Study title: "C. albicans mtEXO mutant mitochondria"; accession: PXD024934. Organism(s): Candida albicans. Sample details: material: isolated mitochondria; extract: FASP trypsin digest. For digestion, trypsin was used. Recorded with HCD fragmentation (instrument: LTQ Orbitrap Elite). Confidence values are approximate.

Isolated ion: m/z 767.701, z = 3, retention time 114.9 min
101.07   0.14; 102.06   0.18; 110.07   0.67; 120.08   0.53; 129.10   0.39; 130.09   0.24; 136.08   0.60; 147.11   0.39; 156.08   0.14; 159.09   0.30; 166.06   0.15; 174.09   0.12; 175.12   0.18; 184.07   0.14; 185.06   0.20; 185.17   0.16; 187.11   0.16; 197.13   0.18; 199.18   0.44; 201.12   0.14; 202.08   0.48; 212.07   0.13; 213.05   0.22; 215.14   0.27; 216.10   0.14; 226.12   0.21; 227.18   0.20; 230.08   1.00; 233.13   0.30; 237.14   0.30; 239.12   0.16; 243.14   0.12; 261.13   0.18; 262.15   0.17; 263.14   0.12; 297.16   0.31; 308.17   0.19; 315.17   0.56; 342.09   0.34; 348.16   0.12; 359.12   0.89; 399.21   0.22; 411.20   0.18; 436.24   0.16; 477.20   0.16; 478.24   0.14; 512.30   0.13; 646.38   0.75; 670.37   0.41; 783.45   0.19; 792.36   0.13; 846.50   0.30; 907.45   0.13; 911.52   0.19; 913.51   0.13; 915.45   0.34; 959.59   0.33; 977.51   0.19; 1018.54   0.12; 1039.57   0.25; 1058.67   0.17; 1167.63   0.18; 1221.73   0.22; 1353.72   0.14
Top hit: DNELPYSEWQQQISALHSR (0.90)
Mods: none | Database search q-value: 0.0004 | From protein: Acetyl-CoA carboxylase (ACC1, A0A1D8PRR7) | Residues: 875-893
Matched peaks:
mz,ion
101.07,immonium Q
102.06,immonium E
110.07,immonium H
136.08,immonium Y
159.09,immonium W
175.12,y1
201.12,IS internal
202.08,a2
212.07,b2-H2O
213.05,b2-NH3
215.14,EL-CO internal
230.08,b2
233.13,PY-CO internal
243.14,EL internal
261.13,PY internal
262.15,y2
342.09,b3-NH3
348.16,PYS internal
359.12,b3
399.21,y3
477.20,PYSE internal
512.30,y4
670.37,y6
783.45,y7
911.52,y8
915.45,y15^2+
1039.57,y9
1167.63,y10
1353.72,y11